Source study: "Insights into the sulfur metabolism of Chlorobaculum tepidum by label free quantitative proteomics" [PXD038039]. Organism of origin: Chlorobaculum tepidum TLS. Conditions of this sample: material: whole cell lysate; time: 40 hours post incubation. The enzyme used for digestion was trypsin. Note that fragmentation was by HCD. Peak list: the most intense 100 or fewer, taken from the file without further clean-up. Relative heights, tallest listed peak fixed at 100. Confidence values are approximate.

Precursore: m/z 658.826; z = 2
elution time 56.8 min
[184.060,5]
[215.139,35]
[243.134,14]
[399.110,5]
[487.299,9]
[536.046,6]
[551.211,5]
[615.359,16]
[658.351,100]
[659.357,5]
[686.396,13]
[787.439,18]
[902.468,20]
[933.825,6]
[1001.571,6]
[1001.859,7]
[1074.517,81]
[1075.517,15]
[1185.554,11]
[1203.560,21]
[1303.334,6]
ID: IEGDDTAQQALR [99%]
Mods: none
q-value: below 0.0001
Organism: Chlorobaculum tepidum
Precursor neutral mass: 1315.637 Da
Residues whose order the peaks leave open: G3-D4, Q9-R12
Matched peaks: 487.30: y(4), 615.36: y(5) +Q, 686.40: y(6) +A, 787.44: y(7) +T, 902.47: y(8) +D, 1074.52: y(10) +GD, 1203.56: y(11) +E, 243.13: b(2) +IE, 1185.55: y(11)-H2O, 215.14: a(2), 1075.52: y(10) 13C